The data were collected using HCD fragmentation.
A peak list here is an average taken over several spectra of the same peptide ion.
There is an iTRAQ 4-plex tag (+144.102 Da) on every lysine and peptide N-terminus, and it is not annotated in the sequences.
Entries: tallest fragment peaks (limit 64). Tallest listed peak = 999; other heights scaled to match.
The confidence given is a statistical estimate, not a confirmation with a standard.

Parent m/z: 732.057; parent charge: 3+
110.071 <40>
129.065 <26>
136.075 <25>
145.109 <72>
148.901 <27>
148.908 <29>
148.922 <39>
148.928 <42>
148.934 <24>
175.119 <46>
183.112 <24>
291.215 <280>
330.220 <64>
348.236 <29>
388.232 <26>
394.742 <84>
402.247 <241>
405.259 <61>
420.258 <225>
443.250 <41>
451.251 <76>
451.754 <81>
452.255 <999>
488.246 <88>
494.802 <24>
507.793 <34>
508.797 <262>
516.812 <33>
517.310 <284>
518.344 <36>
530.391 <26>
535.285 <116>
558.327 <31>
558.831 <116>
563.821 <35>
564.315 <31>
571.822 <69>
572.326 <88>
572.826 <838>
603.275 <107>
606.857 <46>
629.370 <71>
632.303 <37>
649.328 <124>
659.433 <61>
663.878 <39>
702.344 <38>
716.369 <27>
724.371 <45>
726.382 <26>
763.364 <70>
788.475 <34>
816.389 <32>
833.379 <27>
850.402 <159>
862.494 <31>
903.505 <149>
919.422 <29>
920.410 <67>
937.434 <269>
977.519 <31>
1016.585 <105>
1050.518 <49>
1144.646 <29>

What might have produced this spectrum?
* KIEEDLQISSNNDEK - secure, 99%

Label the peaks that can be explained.
291.215 = y1, 420.258 = y2, 535.285 = y3, 649.328 = y4, 763.364 = y5, 850.402 = y6, 937.434 = y7, 1050.518 = y8, 530.391 = b2, 659.433 = b3, 330.220 = b3^2+, 788.475 = b4, 394.742 = b4^2+, 903.505 = b5, 452.255 = b5^2+, 1016.585 = b6, 508.797 = b6^2+, 1144.646 = b7, 572.826 = b7^2+, 629.370 = b8^2+, 402.247 = y2-H2O, 632.303 = y4-NH3, 833.379 = y6-NH3, 919.422 = y7-H2O, 920.410 = y7-NH3, 443.250 = b5-H2O^2+, 563.821 = b7-H2O^2+, 564.315 = b7-NH3^2+, 663.878 = b9-H2O^2+, 726.382 = precursor-NH3^3+, 145.109 = intact tag

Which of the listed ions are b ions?
b2, b3, b4, b5, b6, b7 and b8.

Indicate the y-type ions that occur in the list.
y1, y2, y3, y4, y5, y6, y7 and y8.

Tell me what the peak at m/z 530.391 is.
What appears at m/z 530.391 is b2, namely the first 2 residues (KI), charge 1+.